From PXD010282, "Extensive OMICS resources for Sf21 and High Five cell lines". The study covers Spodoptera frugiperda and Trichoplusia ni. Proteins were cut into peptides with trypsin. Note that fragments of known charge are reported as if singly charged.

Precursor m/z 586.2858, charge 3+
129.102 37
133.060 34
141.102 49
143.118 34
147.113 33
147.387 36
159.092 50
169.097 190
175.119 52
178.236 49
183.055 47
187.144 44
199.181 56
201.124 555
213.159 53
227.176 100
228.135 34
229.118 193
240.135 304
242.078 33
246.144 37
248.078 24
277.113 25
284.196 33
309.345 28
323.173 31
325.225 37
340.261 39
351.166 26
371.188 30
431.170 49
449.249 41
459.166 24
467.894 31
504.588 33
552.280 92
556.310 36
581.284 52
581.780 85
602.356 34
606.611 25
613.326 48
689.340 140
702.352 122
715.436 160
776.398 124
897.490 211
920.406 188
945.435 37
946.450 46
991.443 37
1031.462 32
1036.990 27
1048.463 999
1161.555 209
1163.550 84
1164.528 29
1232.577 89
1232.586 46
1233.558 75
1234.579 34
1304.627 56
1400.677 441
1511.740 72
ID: DLQPAALGACQHFTER (confident)
Modified residues: none
Molecular formula: C75H117N23O24S
Precursor error: -0.4 ppm
Explained intensity: 58%
Backbone bonds with an ion: 10 of 15
Protein: T-complex protein 1 subunit eta (LOC113507248, A0A7E5WZQ1)
Species: Trichoplusia ni
Precursor neutral mass: 1755.836 Da
Explained peaks: y1 (175.119) | y4 (552.280) | y5 (689.340) | y7 (920.406) | y8 (991.443) | y9 (1048.463) | y10 (1161.555) | y10++ (581.284) | y11 (1232.586) | y13 (1400.677) | b2 (229.118) | a2 (201.124) | internal PA-CO (141.102) | internal PA (169.097) | internal PAA (240.135)